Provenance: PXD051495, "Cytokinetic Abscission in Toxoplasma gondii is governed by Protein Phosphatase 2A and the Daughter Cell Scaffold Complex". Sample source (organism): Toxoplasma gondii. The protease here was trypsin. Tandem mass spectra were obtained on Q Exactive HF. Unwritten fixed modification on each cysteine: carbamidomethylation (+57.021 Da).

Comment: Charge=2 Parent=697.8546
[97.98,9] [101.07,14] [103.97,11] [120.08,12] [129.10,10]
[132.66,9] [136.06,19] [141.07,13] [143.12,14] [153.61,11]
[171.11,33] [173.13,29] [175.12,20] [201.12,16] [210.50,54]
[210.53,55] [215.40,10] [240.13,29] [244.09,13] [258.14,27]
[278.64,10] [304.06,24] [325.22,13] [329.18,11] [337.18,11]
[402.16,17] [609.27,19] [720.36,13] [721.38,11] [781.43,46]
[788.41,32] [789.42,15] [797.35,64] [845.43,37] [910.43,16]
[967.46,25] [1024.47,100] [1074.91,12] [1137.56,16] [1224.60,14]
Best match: VASIGGITSSTNCK
Estimated confidence: strong
Calculated monoisotopic mass: 1393.6871 Da
Bond coverage: 7 of 13
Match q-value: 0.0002
Protein's organism: Toxoplasma gondii
Neutral mass: 1393.695 Da
Residues whose order the peaks leave open: V1-A2, T8-S9, S10-K14
Annotated peaks: {"y5": 609.27, "y7 +TS": 797.35, "y8 +I": 910.43, "y9 +G": 967.46, "y10 +G": 1024.47, "y11 +I": 1137.56, "y12 +S": 1224.60, "b2 +VA": 171.11, "b3 +S": 258.14, "y1-H2O": 129.10, "b3-H2O": 240.13, "a2": 143.12}